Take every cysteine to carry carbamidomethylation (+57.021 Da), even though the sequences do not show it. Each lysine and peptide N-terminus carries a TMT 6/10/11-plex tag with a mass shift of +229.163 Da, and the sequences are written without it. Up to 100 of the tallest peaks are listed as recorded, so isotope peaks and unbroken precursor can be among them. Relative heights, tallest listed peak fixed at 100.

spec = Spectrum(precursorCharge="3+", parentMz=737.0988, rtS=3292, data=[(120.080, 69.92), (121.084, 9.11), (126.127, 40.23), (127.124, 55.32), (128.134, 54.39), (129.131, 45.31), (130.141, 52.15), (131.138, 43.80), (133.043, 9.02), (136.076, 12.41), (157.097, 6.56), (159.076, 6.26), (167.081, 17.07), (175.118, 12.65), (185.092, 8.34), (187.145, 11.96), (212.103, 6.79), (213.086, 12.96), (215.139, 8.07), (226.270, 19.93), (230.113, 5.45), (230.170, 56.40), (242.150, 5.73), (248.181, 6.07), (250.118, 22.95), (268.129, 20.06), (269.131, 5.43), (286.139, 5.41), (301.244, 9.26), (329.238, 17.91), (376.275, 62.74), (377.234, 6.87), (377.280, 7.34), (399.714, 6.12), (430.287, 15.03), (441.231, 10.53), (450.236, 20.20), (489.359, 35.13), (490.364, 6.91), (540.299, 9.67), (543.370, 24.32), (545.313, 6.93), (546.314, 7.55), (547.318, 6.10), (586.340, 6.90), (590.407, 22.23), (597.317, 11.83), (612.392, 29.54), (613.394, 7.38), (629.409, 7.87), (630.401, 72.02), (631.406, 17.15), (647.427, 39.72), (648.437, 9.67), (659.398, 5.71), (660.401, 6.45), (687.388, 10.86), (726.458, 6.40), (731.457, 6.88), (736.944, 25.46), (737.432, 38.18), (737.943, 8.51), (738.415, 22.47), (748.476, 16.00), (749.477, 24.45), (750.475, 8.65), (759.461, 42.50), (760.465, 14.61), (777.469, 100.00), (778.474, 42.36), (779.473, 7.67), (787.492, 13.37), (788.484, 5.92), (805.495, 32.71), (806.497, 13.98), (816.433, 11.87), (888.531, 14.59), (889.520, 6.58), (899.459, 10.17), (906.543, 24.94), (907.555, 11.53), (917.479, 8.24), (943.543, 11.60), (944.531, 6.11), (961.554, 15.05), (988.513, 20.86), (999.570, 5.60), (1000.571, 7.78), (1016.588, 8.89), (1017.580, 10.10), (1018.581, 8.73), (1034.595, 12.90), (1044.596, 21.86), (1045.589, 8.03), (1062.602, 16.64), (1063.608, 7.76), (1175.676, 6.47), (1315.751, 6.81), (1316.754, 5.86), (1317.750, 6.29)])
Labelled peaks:
ion	m/z
b5	777.47
b4	630.40
immonium F	120.08
y1	376.28
whole tag	230.17
tag reporter	127.12
tag reporter	128.13
tag reporter	130.14
tag reporter	129.13
tag reporter	131.14
b5-H2O	759.46
b5 isotope	778.47
tag reporter	126.13
y4	647.43
y2	489.36
y6	805.50
b4-H2O	612.39
y7	906.54
a5	749.48
b3	543.37
y3	590.41
b8-H2O	1044.60
int(PST-H2O)	268.13
b1	329.24
b4 isotope	631.41
int(PS-H2O)	167.08
b8	1062.60
y5	748.48
b7	961.55
b2	430.29
b5-H2O isotope	760.47
y7-H2O	888.53
y6 isotope	806.50
y6-H2O	787.49
y8	1034.60
int(TL-CO)	187.15
b7-H2O	943.54
y8-NH3	1017.58
y4 isotope	648.44
a1	301.24
immonium F isotope	121.08
y8-H2O	1016.59
y8-NH3 isotope	1018.58
a5 isotope	750.48
int(PS)	185.09
int(TL)	215.14
b8 isotope	1063.61
b5 2nd isotope	779.47
b4-H2O isotope	613.39
y1 isotope	377.28
y2 isotope	490.36
int(QT-H2O)	212.10
y7-NH3	889.52
int(PS-CO)	157.10
b9	1175.68
y11-H2O	1317.75
int(TG)	159.08
int(LQ)	242.15
int(QT)	230.11
int(PST-H2O) isotope	269.13
int(PST)	286.14
Top candidate: VTLSFPSTLQTGTGTLK (confidence 99%)
Monoisotopic mass: 2208.2771 Da; Intensity explained: 76%; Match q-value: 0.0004; Observed mass: 2208.275 Da; Order not shown by the fragments: P6-S7

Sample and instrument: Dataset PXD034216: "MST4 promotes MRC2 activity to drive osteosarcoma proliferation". Organism of origin: Homo sapiens. Experimental condition: strain: SaOS-2; material: osteosarcoma cells; tmt mix: MST4 overexpression and empty vector control, three replicates each. The peptides result from digestion with trypsin. Spectra were recorded on Orbitrap Fusion using HCD fragmentation.